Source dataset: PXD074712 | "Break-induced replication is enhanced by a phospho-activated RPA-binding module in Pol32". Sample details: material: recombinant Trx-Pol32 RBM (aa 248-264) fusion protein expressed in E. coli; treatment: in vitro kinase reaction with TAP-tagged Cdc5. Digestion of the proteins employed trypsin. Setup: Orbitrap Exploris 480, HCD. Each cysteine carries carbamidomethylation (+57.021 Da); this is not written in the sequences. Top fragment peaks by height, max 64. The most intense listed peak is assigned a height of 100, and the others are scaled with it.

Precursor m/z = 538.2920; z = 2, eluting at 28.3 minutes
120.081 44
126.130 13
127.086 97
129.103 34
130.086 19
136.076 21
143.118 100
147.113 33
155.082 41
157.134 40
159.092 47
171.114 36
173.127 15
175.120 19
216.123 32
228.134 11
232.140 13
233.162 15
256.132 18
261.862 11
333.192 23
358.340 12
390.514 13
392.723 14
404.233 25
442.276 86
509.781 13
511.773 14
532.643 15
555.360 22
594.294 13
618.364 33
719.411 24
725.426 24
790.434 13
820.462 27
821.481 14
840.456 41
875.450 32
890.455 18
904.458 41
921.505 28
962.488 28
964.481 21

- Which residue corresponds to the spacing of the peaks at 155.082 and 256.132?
  It works out to 101.050, which fits threonine (T) (residue mass 101.048).

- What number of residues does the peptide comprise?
  Length: 10 residues.

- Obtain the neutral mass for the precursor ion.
  Evaluating 2 × (m/z − 1.00728) gives 1074.569 Da.

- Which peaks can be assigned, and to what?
  a2 (127.086); immonium W (159.092); b2 (155.082); y1-H2O (129.103); y5 (618.364); y1 (147.113); y8 (921.505); y7 (820.462); y3 (404.233); y6 (719.411); y2 (333.192); y1-NH3 (130.086); b3 (256.132); y9^2 (509.781); a3 (228.134)

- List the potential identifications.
  GPTTTTLAWK - confident, 99%

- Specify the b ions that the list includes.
  b2 and b3.